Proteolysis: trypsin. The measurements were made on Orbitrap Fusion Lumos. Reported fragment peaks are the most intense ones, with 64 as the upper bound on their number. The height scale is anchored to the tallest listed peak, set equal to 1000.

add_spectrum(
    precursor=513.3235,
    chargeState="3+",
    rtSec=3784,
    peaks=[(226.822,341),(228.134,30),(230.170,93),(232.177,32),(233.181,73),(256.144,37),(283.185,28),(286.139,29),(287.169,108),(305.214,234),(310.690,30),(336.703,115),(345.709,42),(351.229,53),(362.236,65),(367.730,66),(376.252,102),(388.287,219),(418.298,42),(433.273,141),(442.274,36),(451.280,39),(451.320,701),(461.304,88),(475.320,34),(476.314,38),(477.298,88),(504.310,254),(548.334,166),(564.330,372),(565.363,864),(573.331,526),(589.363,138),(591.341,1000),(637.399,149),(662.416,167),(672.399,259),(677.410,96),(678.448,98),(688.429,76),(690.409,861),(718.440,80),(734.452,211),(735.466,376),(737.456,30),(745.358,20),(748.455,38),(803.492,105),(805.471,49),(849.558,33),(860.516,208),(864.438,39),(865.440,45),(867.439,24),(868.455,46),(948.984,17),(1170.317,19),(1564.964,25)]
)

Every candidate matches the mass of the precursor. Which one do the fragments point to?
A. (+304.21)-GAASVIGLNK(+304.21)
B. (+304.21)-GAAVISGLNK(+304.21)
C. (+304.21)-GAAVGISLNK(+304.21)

Result: A, (+304.21)-GAASVIGLNK(+304.21). Per candidate, the matched b and y ions number 12 for A, 10 for B and 8 for C.

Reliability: 0.99
Peak identities:
- 591.341: b4
- 565.363: y2
- 690.409: b5
- 451.320: y1
- 573.331: b4-18
- 735.466: y4
- 672.399: b5-18
- 504.310: b3
- 305.214: whole tag
- 860.516: b7
- 662.416: a5
- 548.334: y2-17
- 433.273: b2
- 803.492: b6
- 678.448: y3
- 718.440: y4-17
- 362.236: b1
- 476.314: a3
- 228.134: LN internal
- 283.185: y2^2+